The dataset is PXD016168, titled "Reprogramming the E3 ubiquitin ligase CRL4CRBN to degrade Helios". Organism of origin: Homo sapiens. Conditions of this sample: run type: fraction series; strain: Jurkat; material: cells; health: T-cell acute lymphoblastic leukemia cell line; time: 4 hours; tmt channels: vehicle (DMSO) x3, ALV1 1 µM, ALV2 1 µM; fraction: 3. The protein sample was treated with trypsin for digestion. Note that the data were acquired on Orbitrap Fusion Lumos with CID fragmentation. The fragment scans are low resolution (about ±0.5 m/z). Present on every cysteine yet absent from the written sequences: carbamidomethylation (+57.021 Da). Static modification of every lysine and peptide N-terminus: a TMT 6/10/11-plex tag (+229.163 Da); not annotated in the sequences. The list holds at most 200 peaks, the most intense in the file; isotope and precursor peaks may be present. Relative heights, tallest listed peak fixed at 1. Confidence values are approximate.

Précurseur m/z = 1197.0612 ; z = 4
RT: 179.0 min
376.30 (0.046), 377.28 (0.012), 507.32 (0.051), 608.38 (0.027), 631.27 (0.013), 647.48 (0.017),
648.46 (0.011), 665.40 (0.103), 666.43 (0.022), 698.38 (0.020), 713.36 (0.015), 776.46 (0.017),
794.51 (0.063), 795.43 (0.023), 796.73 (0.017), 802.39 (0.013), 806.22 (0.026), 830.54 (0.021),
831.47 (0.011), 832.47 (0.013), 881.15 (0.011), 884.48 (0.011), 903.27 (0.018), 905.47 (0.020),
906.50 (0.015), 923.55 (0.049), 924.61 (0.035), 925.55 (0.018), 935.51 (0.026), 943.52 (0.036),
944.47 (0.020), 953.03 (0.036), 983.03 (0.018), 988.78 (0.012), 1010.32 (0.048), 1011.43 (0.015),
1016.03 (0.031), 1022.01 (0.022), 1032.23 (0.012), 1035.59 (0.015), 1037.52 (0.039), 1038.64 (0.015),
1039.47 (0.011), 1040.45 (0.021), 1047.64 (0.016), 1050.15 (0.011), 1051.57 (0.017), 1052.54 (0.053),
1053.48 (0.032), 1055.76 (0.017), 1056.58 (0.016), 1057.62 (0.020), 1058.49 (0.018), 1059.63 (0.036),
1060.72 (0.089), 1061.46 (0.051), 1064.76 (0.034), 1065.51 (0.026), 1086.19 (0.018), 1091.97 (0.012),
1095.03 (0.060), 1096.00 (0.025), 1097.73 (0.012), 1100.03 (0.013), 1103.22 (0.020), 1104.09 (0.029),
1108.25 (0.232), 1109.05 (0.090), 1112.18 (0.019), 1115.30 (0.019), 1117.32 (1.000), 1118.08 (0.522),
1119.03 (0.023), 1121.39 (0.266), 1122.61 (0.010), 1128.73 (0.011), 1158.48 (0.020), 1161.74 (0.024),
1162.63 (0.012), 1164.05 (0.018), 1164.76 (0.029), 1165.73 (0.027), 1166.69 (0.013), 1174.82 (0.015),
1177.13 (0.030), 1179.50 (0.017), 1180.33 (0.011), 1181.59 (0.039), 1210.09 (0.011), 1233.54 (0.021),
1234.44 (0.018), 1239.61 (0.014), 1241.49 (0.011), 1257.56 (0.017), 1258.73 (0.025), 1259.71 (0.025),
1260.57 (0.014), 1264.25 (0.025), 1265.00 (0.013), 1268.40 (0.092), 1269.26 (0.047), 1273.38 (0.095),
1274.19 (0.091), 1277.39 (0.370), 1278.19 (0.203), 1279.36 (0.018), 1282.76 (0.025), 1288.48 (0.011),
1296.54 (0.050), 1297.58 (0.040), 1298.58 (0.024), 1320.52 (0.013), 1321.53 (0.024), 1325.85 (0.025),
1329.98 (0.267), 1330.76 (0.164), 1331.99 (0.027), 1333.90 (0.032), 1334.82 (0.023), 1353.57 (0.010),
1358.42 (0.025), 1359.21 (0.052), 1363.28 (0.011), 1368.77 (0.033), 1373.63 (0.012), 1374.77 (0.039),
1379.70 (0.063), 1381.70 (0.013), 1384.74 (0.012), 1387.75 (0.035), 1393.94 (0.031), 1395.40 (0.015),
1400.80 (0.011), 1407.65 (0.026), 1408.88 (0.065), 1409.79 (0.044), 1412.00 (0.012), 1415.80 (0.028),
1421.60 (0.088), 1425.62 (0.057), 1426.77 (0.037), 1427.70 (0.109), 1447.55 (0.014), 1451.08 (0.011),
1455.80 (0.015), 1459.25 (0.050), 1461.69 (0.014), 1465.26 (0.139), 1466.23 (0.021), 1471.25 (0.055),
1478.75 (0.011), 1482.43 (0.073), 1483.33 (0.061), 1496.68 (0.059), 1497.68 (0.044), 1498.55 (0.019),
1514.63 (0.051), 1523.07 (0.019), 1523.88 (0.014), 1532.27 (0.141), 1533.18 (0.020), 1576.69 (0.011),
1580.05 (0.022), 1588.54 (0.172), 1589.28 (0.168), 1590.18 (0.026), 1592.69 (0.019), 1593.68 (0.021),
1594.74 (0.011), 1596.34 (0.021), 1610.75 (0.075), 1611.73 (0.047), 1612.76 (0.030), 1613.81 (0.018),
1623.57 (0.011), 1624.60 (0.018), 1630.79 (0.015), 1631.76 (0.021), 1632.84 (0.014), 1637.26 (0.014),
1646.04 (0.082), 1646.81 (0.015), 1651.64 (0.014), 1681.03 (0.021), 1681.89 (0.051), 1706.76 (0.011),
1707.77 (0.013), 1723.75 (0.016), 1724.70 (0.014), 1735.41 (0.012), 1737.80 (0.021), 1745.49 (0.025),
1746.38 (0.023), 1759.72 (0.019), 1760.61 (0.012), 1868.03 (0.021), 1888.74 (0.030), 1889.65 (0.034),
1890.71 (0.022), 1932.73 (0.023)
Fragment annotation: y1 (376.30), y1 isotope (377.28), y2 (507.32), y3 (608.38), y4 (665.40), y4 isotope (666.43), y5 (794.51), y5 isotope (795.43), y6-18 (905.47), y6 (923.55), y6 isotope (924.61), b7 (935.51), y7 (1052.54), y7 isotope (1053.48), b18^2 (1060.72), b19-18^2 (1108.25), b19^2 (1117.32), y18^2 (1121.39), y8 (1181.59), y21-18^2 (1268.40), b22^2 (1273.38), y21^2 (1277.39), y9 (1296.54), y9 isotope (1297.58), b23^2 (1329.98), y22^2 (1333.90), y10-18 (1407.65), y10 (1425.62), y10 isotope (1426.77), b26^2 (1482.43), y11 (1496.68), y11 isotope (1497.68), b28^2 (1588.54), y12 (1610.75), y12 isotope (1611.73)
Hits:
- VASTMTDGANTMIEHDDTLPSQLGTM(ox)VINAEDEEEEGTMK (high)
Modifications: oxidation on M26; Calculated monoisotopic mass: 4784.2066 Da; Mass error: +1.9 ppm; Share of listed intensity explained: 42%; Backbone bonds with an ion: 18 of 39; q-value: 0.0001; From protein: Serine/threonine-protein kinase 4 (STK4, Q13043); Organism: Homo sapiens